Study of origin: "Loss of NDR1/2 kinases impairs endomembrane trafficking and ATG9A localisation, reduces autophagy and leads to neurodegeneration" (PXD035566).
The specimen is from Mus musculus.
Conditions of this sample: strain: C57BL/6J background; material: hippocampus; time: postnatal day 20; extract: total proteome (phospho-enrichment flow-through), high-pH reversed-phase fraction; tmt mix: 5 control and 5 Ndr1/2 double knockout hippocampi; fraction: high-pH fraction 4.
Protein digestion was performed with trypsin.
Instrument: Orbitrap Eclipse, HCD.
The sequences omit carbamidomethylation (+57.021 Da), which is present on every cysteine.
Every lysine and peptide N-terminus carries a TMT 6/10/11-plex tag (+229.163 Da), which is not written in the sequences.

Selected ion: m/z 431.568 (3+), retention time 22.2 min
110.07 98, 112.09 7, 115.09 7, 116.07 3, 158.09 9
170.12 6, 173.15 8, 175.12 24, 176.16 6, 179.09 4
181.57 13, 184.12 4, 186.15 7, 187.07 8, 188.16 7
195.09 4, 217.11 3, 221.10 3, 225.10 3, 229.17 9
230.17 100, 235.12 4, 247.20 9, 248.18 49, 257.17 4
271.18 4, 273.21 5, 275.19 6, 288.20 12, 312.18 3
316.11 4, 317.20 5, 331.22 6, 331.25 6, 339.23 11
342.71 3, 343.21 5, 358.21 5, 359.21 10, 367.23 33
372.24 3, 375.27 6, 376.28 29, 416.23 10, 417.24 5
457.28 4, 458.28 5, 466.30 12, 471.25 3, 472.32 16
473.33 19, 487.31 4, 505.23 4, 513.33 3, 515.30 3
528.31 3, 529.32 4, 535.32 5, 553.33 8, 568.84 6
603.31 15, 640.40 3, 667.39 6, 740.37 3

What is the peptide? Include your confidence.
HVSHGEELR
Posterior probability: 99%

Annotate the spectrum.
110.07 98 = imm. H, 112.09 7 = imm. R-NH3, 115.09 7 = unknown, 116.07 3 = unknown, 158.09 9 = y1-NH3
170.12 6 = unknown, 173.15 8 = unknown, 175.12 24 = y1, 176.16 6 = unknown, 179.09 4 = unknown
181.57 13 = unknown, 184.12 4 = b1^2, 186.15 7 = unknown, 187.07 8 = unknown, 188.16 7 = unknown
195.09 4 = unknown, 217.11 3 = unknown, 221.10 3 = unknown, 225.10 3 = unknown, 229.17 9 = unknown
230.17 100 = intact tag, 235.12 4 = unknown, 247.20 9 = unknown, 248.18 49 = unknown, 257.17 4 = unknown
271.18 4 = y2-NH3, 273.21 5 = unknown, 275.19 6 = unknown, 288.20 12 = y2, 312.18 3 = unknown
316.11 4 = internal-GEE, 317.20 5 = unknown, 331.22 6 = unknown, 331.25 6 = unknown, 339.23 11 = a1
342.71 3 = unknown, 343.21 5 = unknown, 358.21 5 = unknown, 359.21 10 = unknown, 367.23 33 = b1
372.24 3 = unknown, 375.27 6 = unknown, 376.28 29 = unknown, 416.23 10 = unknown, 417.24 5 = y3
457.28 4 = unknown, 458.28 5 = unknown, 466.30 12 = b2, 471.25 3 = unknown, 472.32 16 = unknown
473.33 19 = unknown, 487.31 4 = unknown, 505.23 4 = unknown, 513.33 3 = unknown, 515.30 3 = unknown
528.31 3 = unknown, 529.32 4 = unknown, 535.32 5 = b3-H2O, 553.33 8 = b3, 568.84 6 = unknown
603.31 15 = y5, 640.40 3 = unknown, 667.39 6 = unknown, 740.37 3 = y6

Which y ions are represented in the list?
y1, y2, y3, y5 and y6.

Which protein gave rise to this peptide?
Podocalyxin-like protein 2 (Podxl2, Q8CAE9), residues 533 to 541.